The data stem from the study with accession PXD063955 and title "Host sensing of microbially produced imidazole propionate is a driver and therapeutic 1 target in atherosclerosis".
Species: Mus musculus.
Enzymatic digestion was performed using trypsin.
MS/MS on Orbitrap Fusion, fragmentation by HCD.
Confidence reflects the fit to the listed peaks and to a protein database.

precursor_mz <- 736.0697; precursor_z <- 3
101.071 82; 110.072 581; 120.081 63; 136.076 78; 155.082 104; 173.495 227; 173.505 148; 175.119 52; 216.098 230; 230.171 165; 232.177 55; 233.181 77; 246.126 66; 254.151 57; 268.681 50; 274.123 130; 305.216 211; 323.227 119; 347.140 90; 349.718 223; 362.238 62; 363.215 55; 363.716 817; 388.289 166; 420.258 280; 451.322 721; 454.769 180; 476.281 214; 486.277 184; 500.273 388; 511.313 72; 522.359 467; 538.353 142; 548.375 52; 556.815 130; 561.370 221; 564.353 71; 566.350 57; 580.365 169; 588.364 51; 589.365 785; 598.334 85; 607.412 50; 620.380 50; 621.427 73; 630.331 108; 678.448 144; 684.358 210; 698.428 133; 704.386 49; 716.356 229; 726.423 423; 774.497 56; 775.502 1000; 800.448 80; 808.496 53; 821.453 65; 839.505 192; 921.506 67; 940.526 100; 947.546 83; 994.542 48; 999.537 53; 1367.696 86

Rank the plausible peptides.
(tmtpro)-GNIHIC(cam)LM(ox)GDPGVAK(tmtpro)
Chance of being right: 99%

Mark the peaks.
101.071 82 n/a; 110.072 581 immonium H; 120.081 63 n/a; 136.076 78 n/a; 155.082 104 PG internal; 173.495 227 n/a; 173.505 148 n/a; 175.119 52 n/a; 216.098 230 n/a; 230.171 165 n/a; 232.177 55 n/a; 233.181 77 n/a; 246.126 66 IC(cam)-CO internal; 254.151 57 PGV internal; 268.681 50 n/a; 274.123 130 IC(cam) internal; 305.216 211 cleaved tag; 323.227 119 n/a; 347.140 90 n/a; 349.718 223 n/a; 362.238 62 b1+; 363.215 55 n/a; 363.716 817 b4++; 388.289 166 n/a; 420.258 280 b5++; 451.322 721 y1+; 454.769 180 n/a; 476.281 214 b2+; 486.277 184 n/a; 500.273 388 b6++; 511.313 72 n/a; 522.359 467 y2+; 538.353 142 n/a; 548.375 52 n/a; 556.815 130 b7++; 561.370 221 a3+; 564.353 71 n/a; 566.350 57 n/a; 580.365 169 n/a; 588.364 51 n/a; 589.365 785 b3+; 598.334 85 n/a; 607.412 50 n/a; 620.380 50 n/a; 621.427 73 y3+; 630.331 108 b8++; 678.448 144 y4+; 684.358 210 y10++; 698.428 133 a4+; 704.386 49 n/a; 716.356 229 b10++; 726.423 423 b4+; 774.497 56 n/a; 775.502 1000 y5+; 800.448 80 n/a; 808.496 53 n/a; 821.453 65 n/a; 839.505 192 b5+; 921.506 67 n/a; 940.526 100 n/a; 947.546 83 y7+; 994.542 48 n/a; 999.537 53 b6+; 1367.696 86 y10+

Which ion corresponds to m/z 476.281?
m/z 476.281 is assigned as b2+, that is, the first 2 residues (GN), charge 1+.

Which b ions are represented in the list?
b1, b2, b3, b4, b5, b6, b7, b8 and b10.